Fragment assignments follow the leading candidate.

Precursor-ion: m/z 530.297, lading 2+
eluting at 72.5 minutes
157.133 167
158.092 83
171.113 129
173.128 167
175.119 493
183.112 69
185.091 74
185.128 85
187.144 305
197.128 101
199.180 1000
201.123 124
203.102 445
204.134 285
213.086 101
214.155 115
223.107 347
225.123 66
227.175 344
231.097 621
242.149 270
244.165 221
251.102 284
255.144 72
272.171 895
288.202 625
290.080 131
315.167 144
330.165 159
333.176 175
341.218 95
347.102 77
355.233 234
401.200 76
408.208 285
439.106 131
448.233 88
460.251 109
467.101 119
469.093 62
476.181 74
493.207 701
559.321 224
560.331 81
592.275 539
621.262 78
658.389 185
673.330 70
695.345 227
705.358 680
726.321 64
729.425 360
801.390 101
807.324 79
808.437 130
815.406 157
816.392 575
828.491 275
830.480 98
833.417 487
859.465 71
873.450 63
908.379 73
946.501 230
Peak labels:
204.134	y2
333.176	y3
493.207	y4
592.275	y5
705.358	y6
833.417	y7
946.501	y8
227.175	b2
355.233	b3
315.167	y3-H2O
476.181	y4-NH3
815.406	y7-H2O
816.392	y7-NH3
408.208	y7-H2O++
199.180	a2
341.218	internal QLV
347.102	internal C[Carbamidomethyl]EG
Best candidate: ILQLVC[Carbamidomethyl]EGK (almost certain)
Modified residues: carbamidomethylation on C6; Formula: C46H82N12O14S; Monoisotopic mass: 1058.5794 Da; Intensity explained: 41%; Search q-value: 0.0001; Organism: Ruegeria pomeroyi; Observed mass: 1058.579 Da; Stretches of unproven order: G8-K9

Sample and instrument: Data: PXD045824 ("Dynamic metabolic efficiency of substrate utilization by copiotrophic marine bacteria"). Organisms in this study: Alteromonas macleodii and Ruegeria pomeroyi DSS-3. Conditions of this sample: strain: DSS-3; material: cells; medium: acetate. Proteolysis was carried out with trypsin. MS used: Orbitrap Fusion.